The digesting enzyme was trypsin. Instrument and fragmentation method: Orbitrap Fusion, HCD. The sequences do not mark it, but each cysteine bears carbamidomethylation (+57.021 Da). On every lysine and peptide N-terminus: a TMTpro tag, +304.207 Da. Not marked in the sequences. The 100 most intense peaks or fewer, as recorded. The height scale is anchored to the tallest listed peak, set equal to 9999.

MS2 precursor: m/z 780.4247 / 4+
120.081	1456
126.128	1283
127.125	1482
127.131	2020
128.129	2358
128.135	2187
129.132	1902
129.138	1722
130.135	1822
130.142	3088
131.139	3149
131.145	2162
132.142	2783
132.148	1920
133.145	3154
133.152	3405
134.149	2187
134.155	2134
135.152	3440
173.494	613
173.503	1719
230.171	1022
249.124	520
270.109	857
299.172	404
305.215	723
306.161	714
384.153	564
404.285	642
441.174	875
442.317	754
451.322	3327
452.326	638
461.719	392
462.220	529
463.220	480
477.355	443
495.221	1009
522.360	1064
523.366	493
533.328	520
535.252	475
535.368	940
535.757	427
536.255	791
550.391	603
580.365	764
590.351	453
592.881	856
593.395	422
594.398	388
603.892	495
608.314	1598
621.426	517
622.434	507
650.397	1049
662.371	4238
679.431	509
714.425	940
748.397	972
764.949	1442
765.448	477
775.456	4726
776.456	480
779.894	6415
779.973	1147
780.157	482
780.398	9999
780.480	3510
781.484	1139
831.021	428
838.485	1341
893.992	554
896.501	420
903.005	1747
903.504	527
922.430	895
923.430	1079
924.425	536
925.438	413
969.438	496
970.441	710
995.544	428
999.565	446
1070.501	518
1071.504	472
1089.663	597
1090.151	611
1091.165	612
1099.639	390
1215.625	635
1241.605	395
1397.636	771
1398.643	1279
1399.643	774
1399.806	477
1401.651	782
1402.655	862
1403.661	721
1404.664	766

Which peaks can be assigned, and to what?
  451.322 y1+
  442.317 y2++
  535.368 y4++
  592.881 y5++
  650.397 y6++
  714.425 y7++
  764.949 y8++
  838.485 y9++
  903.005 y10++
  404.285 b1+
  533.328 b2+
  662.371 b3+
  775.456 b4+
  1215.625 b9+
  893.992 y10-H2O++
  270.109 internal PGD
  384.153 internal PGDN
  441.174 internal PGDNG
  120.081 imm. F
  305.215 tag ion
  126.128 reporter ion
  127.125 reporter ion
  127.131 reporter ion
  128.129 reporter ion
  128.135 reporter ion
  129.132 reporter ion
  129.138 reporter ion
  130.135 reporter ion
  130.142 reporter ion
  131.139 reporter ion
  131.145 reporter ion
  132.142 reporter ion
  132.148 reporter ion
  133.145 reporter ion
  133.152 reporter ion
  134.149 reporter ion
  134.155 reporter ion
  135.152 reporter ion
  452.326 y1+ M+1
  765.448 y8++ M+1
  776.456 b4+ M+1
  903.504 y10++ M+1

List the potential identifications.
  VEELPGDNGVEFTQDDSVKK (prob. 99%)

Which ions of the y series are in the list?
y1, y2, y4, y5, y6, y7, y8, y9 and y10.

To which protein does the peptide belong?
F-box only protein 2 (Fbxo2, Q80UW2), residues 152 to 171.

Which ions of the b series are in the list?
b1, b2, b3, b4 and b9.

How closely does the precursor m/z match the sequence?
The m/z calculates to 780.4236, so the error is +1.5 ppm.